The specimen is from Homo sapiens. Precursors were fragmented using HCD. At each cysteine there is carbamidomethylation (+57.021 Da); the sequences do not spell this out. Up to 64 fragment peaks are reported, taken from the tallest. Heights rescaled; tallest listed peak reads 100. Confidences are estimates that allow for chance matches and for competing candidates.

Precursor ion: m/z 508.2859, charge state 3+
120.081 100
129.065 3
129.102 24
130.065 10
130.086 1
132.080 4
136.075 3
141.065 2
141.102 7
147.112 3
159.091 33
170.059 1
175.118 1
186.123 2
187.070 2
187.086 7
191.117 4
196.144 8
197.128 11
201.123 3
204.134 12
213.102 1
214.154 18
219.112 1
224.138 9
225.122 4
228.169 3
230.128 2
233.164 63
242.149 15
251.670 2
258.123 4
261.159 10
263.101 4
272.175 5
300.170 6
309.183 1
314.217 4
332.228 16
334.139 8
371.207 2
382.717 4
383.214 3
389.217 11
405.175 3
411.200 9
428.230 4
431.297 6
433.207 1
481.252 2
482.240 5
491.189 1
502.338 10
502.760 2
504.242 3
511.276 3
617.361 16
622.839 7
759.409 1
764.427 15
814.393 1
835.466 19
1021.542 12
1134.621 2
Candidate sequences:
  FIQLWAFDAVKGK [99%]
Modified residues: none
Chemical formula: C75H111N17O17
Theoretical neutral mass: 1521.8344 Da
Error: +1.0 ppm
Explained intensity: 83%
Protein match: Protein AMBP (AMBP, P02760)
Location: 299-311
Precursor neutral mass: 1521.836 Da
Order taken from the database: F1-I2
Identified fragments: imm(F) at 120.081, y1-H2O at 129.102, y1-NH3 at 130.086, y1 at 147.112, imm(W) at 159.091, y2-H2O at 186.123, internal DA at 187.070, internal AF-CO at 191.117, y2 at 204.134, internal IQ-CO at 214.154, internal AF at 219.112, internal VK at 228.169, internal WA-CO at 230.128, a2 at 233.164, internal IQ at 242.149, y5++ at 251.670, internal WA at 258.123, b2 at 261.159, internal FD at 263.101, internal LW-CO at 272.175, internal LW at 300.170, y6++ at 309.183, y3-H2O at 314.217, y3 at 332.228, internal AFD at 334.139, b3-H2O at 371.207, y7++ at 382.717, b3 at 389.217, internal AFDA at 405.175, internal QLW at 428.230, y4 at 431.297, internal FDAV at 433.207, y5 at 502.338, y9-NH3++ at 502.760, y9++ at 511.276, y6 at 617.361, y11-H2O++ at 622.839, b6 at 759.409, y7 at 764.427, y8 at 835.466, y9 at 1021.542, y10 at 1134.621